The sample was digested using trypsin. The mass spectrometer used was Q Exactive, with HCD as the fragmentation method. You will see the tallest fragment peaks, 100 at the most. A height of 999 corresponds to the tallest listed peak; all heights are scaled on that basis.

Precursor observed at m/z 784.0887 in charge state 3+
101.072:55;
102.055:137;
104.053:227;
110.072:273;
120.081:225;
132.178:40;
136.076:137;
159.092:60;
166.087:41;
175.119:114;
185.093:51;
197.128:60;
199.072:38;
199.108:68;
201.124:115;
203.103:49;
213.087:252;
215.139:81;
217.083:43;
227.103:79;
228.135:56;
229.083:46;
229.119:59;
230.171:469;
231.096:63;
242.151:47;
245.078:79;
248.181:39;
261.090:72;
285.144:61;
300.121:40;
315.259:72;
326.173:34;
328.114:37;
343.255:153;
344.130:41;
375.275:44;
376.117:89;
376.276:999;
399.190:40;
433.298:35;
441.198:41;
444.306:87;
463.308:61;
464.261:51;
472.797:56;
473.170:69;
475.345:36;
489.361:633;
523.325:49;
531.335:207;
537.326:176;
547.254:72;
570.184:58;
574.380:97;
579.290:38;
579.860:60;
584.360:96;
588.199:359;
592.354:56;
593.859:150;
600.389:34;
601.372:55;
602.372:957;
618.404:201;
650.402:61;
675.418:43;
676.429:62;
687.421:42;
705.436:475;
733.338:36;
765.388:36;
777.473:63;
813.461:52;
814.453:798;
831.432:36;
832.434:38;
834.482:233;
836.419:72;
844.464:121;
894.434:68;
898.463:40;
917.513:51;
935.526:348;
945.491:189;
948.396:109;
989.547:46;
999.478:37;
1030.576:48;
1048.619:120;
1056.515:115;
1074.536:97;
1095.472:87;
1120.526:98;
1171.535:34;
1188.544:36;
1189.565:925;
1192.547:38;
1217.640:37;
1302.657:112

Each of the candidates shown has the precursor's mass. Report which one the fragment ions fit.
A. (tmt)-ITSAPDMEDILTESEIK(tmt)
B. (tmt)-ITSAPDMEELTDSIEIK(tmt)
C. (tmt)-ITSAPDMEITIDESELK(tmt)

A, namely (tmt)-ITSAPDMEDILTESEIK(tmt).

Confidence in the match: 99%
Assigned peaks: E immonium (102.055); M immonium (104.053); int(PD-28) (185.093); int(LT-18) (197.128); int(ES-18) (199.072); int(DI-28) (201.124); int(TE-28) (203.103); int(PD) (213.087); int(LT) (215.139); int(ES) (217.083); int(DI) (229.119); intact tag (230.171); int(TE) (231.096); int(ED) (245.078); int(ME) (261.090); a1 (315.259); b1 (343.255); int(PDM) (344.130); int(DME) (376.117); y1 (376.276); b2 (444.306); int(PDME) (473.170); y2 (489.361); b3 (531.335); a4 (574.380); b4-18 (584.360); int(PDMED) (588.199); y3-18 (600.389); y3-17 (601.372); b4 (602.372); y3 (618.404); y4-18 (687.421); y4 (705.436); b6 (814.453); y5 (834.482); y6-18 (917.513); y6 (935.526); b7 (945.491); y7 (1048.619); b8 (1074.536); b9 (1189.565); b10 (1302.657)